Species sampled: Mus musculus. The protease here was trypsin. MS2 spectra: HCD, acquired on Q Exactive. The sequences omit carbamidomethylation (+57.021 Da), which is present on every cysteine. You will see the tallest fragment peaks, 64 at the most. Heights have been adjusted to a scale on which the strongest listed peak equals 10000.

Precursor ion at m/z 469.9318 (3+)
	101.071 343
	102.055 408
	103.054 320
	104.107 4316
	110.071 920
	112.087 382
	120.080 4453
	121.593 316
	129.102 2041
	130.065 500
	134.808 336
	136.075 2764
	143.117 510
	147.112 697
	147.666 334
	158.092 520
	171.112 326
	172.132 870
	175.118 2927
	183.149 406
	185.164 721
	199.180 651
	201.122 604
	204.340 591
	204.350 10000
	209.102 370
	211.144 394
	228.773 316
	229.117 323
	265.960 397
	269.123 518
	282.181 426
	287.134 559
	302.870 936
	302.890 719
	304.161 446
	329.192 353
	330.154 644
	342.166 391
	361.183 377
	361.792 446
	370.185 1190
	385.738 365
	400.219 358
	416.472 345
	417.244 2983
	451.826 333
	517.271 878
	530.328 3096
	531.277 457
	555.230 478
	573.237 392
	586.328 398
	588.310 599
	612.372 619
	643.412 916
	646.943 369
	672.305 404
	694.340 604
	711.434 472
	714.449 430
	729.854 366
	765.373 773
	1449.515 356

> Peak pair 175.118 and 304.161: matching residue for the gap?
The observed gap, 129.043, agrees with the residue mass of glutamate (E), 129.043.

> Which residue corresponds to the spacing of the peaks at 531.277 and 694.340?
It works out to 163.063, which fits tyrosine (Y) (residue mass 163.063).

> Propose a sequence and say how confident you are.
KVSESYAIIIER (near certain)

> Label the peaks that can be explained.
{"y1": 175.118, "y2": 304.161, "y3": 417.244, "y4": 530.328, "y5": 643.412, "y6": 714.449, "b5": 531.277, "b6": 694.340, "b7": 765.373, "y1-NH3": 158.092, "y2-NH3": 287.134, "y3-NH3": 400.219, "b2-NH3": 211.144, "immonium E": 102.055, "immonium R-NH3": 112.087, "immonium Y": 136.075}

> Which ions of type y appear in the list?
y1, y2, y3, y4, y5 and y6.

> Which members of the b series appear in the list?
b5, b6 and b7.

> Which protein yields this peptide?
Serine/threonine-protein kinase TNNI3K (Tnni3k, Q5GIG6), residues 19 to 30.

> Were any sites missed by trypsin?
1, C-terminal to K1.